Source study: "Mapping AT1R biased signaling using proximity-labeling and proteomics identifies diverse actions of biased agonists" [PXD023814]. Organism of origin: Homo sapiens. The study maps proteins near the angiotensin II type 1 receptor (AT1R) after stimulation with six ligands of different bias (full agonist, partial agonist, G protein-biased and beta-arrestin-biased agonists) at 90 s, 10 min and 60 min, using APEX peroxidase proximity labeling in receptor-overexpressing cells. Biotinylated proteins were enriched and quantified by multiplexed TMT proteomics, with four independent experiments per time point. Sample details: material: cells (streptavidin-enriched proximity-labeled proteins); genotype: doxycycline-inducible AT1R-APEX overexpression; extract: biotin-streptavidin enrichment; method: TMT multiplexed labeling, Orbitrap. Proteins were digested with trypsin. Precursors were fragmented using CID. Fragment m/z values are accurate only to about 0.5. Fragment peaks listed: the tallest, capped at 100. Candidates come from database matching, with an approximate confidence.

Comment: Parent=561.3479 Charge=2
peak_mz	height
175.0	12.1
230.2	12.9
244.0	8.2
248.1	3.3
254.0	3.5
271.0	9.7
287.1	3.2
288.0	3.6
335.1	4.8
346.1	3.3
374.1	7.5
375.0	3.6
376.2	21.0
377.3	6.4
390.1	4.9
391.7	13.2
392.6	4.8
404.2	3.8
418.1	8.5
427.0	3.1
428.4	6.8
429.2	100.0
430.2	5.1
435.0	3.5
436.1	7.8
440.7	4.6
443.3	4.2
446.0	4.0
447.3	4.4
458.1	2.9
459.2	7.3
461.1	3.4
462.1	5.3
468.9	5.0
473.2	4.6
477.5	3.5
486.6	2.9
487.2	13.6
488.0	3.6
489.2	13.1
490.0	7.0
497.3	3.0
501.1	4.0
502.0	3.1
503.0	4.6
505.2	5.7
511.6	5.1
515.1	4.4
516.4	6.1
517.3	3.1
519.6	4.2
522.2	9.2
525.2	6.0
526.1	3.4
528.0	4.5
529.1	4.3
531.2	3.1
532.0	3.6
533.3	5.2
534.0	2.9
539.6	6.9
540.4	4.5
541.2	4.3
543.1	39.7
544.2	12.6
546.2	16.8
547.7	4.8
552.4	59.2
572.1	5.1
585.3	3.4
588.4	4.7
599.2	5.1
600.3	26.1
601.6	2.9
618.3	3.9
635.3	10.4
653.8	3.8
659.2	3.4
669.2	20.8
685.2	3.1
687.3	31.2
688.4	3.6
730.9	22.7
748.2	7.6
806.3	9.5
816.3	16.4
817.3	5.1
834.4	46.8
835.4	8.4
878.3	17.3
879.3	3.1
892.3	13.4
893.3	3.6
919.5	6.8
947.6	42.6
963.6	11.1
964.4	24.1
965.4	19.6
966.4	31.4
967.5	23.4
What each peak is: 175.0 y1 | 271.0 y2-NH3 | 287.1 b1 | 346.1 a2 | 374.1 b2 | 418.1 y3-NH3 or y7²⁺ | 459.2 a3 | 487.2 b3 | 488.0 b3 13C | 505.2 y4-NH3 | 522.2 y4 | 552.4 precursor-H2O²⁺ | 600.3 b4 | 635.3 y5 | 669.2 b5-H2O | 687.3 b5 | 688.4 b5 13C | 816.3 b6-H2O | 834.4 b6 | 835.4 y7 | 947.6 b7
Best candidate: (tmt)-GSILSFLR, secure, 99%
Modified residues: a TMT 6/10/11-plex tag on the N-terminus
Error: +0.5 ppm
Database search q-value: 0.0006
Species: Homo sapiens
Precursor neutral mass: 1120.681 Da
Order taken from the database: none